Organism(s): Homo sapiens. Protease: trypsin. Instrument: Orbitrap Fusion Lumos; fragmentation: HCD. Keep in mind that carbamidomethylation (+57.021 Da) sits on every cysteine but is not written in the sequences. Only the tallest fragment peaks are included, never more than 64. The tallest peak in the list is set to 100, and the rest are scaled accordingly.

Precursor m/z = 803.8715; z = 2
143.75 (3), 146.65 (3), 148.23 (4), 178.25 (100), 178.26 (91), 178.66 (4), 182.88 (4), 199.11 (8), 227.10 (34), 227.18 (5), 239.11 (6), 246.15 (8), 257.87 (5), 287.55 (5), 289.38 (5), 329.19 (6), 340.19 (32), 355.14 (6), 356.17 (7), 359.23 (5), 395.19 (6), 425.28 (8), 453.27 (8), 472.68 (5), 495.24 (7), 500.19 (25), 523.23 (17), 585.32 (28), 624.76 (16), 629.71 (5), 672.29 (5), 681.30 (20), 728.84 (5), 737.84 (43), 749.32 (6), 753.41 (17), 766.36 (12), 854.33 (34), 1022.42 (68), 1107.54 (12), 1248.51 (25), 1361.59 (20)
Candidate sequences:
#1 THTCPPCPAPELLGG (0.99)
Modifications: only the fixed ones
Error: +0.3 ppm
Explained intensity: 64%
Backbone bonds with an ion: 8 of 14
Termini: one end was not made by the enzyme
Stretches of unproven order: T1-H2, T3-C4, P5-C7, P8-A9, P10-E11
Peak identities: b9 = 1022.42, b13^2 = 737.84, PE internal = 227.10, b7 = 854.33, PEL internal = 340.19, y6 = 585.32, b11 = 1248.51, b4 = 500.19, b12^2 = 681.30, b12 = 1361.59, PPCPA internal = 523.23, y8 = 753.41, b11^2 = 624.76, b14^2 = 766.36, y11 = 1107.54, PE-CO internal = 199.11, y3 = 246.15, PELL internal = 453.27, CPP internal = 355.14, b2 = 239.11, PAPE internal = 395.19, b13-H2O^2 = 728.84, y4 = 359.23, b12-H2O^2 = 672.29, LL internal = 227.18